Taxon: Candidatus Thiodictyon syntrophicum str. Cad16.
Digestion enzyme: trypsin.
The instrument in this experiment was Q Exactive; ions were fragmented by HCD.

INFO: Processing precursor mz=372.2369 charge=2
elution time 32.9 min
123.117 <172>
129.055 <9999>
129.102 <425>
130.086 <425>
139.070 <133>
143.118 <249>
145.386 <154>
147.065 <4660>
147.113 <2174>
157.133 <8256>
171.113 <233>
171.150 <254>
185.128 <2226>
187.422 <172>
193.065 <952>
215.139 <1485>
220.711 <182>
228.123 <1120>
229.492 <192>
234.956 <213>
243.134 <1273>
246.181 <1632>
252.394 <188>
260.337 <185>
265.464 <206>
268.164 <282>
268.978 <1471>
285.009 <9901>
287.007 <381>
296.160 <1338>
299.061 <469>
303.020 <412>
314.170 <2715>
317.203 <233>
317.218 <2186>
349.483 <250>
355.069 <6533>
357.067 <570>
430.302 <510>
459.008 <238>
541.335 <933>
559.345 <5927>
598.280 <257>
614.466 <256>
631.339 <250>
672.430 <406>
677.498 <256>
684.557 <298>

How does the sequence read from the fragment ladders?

Precursor m/z = 372.2369, charge = 2+, neutral mass = 742.459 Da.

y-ion series, C-terminus onward, starting at 19.018 (water plus a proton):
y1 147.113: +128.095 = K
y2 246.181: +99.068 = V
y3 317.218: +71.037 = A
y4 430.302: +113.084 = L/I
y5 559.345: +129.043 = E
y6 672.430: +113.085 = L/I
From the last y ion up to MH+: 71.04 = A

The b-ion series, read from the N-terminus, with a start of 1.007 (one proton):
b2 185.128: +184.121 = a mass that would fit A + L/I
b3 314.170: +129.042 = E

Match = AIEIAVK, mass (calc.) = 742.459 Da. Note that the steps do not separate L from I.

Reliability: 0.95
Labelled peaks: 129.102 [y1-H2O], 130.086 [y1-NH3], 147.113 [y1], 157.133 [a2], 185.128 [b2], 246.181 [y2], 296.160 [b3-H2O], 314.170 [b3], 317.218 [y3], 430.302 [y4], 541.335 [y5-H2O], 559.345 [y5], 672.430 [y6]